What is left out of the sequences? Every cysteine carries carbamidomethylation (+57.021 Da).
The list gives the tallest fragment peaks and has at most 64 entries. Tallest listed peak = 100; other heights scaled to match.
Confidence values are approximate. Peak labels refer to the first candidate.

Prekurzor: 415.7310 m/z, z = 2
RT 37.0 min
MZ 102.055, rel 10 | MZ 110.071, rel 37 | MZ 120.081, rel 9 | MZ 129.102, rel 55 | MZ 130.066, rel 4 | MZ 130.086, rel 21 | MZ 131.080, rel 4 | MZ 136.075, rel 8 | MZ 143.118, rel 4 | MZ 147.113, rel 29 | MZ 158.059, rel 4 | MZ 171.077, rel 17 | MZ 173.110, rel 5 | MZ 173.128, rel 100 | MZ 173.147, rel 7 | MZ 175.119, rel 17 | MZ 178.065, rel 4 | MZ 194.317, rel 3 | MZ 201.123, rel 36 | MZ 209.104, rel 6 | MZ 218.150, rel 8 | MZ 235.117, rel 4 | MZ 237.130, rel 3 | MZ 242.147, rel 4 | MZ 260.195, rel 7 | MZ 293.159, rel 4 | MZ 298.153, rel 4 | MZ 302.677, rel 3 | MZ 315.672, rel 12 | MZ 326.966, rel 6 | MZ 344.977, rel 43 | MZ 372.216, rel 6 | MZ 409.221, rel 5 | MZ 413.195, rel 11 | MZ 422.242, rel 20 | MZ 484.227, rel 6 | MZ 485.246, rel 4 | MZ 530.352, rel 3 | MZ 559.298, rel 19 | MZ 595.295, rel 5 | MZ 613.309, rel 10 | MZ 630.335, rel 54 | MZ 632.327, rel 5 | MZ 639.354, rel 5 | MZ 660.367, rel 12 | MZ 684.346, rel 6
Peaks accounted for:
110.07  imm H
120.08  imm F
129.10  y1-H2O
130.09  y1-NH3
147.11  y1
173.13  a2
201.12  b2
209.10  int(AH)
218.15  y2
298.15  b6-H2O²⁺
315.67  y6²⁺
372.22  y7²⁺
409.22  b4
413.20  int(AHGF)
422.24  y4
559.30  y5
595.30  b6-H2O
613.31  b6
630.34  y6
684.35  b7
Candidate: SLAHGFAK (99%)
Calculated mass: 829.4446 Da | Error: +3.4 ppm | Explained intensity: 70% | Measured neutral mass: 829.447 Da | Residues the ladder does not order: G5-F6

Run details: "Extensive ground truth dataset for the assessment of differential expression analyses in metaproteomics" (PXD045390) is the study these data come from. The proteins underwent trypsin digestion. Recorded with HCD fragmentation (instrument: Orbitrap Exploris 480).